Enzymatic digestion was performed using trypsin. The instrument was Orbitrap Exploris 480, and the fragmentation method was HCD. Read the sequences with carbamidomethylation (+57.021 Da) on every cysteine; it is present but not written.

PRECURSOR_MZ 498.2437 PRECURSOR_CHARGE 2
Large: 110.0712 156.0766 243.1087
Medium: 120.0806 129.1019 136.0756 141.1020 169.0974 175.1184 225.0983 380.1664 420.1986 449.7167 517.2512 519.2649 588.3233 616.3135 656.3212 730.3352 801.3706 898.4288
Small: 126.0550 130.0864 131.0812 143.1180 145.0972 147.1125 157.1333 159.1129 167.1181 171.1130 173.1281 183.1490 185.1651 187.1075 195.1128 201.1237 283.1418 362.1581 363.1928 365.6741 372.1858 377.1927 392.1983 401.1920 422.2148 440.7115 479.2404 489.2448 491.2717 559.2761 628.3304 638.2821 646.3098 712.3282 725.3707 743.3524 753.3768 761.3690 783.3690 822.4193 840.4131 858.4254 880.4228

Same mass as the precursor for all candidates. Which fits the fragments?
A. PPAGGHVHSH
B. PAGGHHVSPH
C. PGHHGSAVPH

PPAGGHVHSH (A). Matches (b and y ions) = 16 for A, 10 for B and 6 for C.

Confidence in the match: firm, 99%
Identified fragments: 156.0766 (y1 +H), 243.1087 (y2 +S), 380.1664 (y3 +H), 479.2404 (y4 +V), 730.3352 (y7 +GGH), 365.6741 (y7++), 801.3706 (y8 +A), 401.1920 (y8++), 898.4288 (y9 +P), 449.7167 (y9++), 195.1128 (b2 +PP), 517.2512 (b6), 616.3135 (b7 +V), 753.3768 (b8 +H), 377.1927 (b8++), 840.4131 (b9 +S), 225.0983 (y2-H2O), 362.1581 (y3-H2O), 712.3282 (y7-H2O), 783.3690 (y8-H2O), 880.4228 (y9-H2O), 440.7115 (y9-H2O++), 167.1181 (a2), 588.3233 (a7), 489.2448 (p-H2O++), 141.1020 (internal PA-CO), 169.0974 (internal PA), 283.1418 (internal PAGG), 420.1986 (internal PAGGH), 519.2649 (internal PAGGHV), 110.0712 (H immonium)